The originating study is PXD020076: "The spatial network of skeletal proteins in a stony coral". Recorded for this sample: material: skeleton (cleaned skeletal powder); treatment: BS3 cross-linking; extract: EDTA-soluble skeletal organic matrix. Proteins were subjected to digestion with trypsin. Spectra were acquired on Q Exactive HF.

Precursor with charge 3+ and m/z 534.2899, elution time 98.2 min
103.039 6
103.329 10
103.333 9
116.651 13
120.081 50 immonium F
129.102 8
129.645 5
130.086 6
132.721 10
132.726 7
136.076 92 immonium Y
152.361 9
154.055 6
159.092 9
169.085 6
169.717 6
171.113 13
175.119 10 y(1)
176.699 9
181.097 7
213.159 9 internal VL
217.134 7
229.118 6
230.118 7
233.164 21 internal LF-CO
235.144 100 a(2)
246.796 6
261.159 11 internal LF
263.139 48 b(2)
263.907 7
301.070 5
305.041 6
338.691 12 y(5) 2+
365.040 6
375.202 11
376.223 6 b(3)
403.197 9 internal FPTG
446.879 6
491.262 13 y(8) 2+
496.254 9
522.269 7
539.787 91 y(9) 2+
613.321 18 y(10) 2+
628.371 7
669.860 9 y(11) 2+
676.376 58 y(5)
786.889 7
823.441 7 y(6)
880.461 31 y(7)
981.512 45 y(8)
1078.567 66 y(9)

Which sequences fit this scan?
YVLFPTGFPKFER [high]

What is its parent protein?
Uncharacterized protein (AWC38_SpisGene4292, A0A2B4SPA7), residues 514 to 526.

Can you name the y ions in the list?
y1, y5, y6, y7, y8, y9, y10 and y11.